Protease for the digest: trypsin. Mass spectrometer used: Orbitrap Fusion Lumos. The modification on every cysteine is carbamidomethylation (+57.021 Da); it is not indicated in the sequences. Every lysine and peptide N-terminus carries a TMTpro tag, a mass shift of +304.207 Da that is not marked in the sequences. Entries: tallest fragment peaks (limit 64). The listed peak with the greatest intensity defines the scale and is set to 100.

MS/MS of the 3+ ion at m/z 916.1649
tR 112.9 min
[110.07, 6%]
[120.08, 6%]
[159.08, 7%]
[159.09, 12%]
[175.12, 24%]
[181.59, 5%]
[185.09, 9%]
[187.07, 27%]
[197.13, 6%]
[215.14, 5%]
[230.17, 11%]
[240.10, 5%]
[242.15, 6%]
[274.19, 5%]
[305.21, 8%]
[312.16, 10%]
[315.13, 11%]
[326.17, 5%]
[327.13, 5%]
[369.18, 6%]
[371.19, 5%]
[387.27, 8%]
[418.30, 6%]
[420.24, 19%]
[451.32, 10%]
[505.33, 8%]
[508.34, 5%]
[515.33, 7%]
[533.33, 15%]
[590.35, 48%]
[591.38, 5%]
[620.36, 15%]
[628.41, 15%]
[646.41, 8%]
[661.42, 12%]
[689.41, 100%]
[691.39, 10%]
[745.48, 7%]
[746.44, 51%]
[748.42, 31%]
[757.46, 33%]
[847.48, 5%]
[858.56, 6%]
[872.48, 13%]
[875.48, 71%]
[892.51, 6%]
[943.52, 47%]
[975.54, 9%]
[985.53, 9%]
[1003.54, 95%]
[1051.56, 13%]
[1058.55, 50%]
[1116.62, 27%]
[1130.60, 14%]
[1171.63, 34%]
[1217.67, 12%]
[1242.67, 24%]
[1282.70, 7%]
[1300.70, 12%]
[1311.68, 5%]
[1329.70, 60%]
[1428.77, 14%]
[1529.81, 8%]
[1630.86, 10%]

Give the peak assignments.
y_1 +R at 175.12, y_2 +V at 274.19, y_3 +L at 387.27, y_4 +Q at 515.33, y_5 +L at 628.41, y_6 +E at 757.46, y_7 +D at 872.48, y_8 +A at 943.52, y_9 +D at 1058.55, y_10 +I at 1171.63, y_11 +A at 1242.67, y_12 +S at 1329.70, y_13 +V at 1428.77, y_14 +T at 1529.81, y_15 +T at 1630.86, b_1 +D at 420.24, b_2 +L at 533.33, b_3 +G at 590.35, b_4 +V at 689.41, b_5 +G at 746.44, b_6 +E at 875.48, b_7 +Q at 1003.54, b_8 +I at 1116.62, b_9 +T at 1217.67, y_12-H2O at 1311.68, b_7-H2O at 985.53, b_10-H2O at 1300.70, a_2 at 505.33, a_4 at 661.42, a_6 at 847.48, a_7 at 975.54, int SA at 159.08, int GE at 187.07, int IT-H2O at 197.13, int IT at 215.14, int QI at 242.15, int GEQ at 315.13, int EQI at 371.19, tag ion at 305.21

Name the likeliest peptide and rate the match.
1) DLGVGEQITTVSAIDADELQLVR	0.99

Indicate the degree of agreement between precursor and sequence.
Calc. m/z 916.1646, error +0.3 ppm.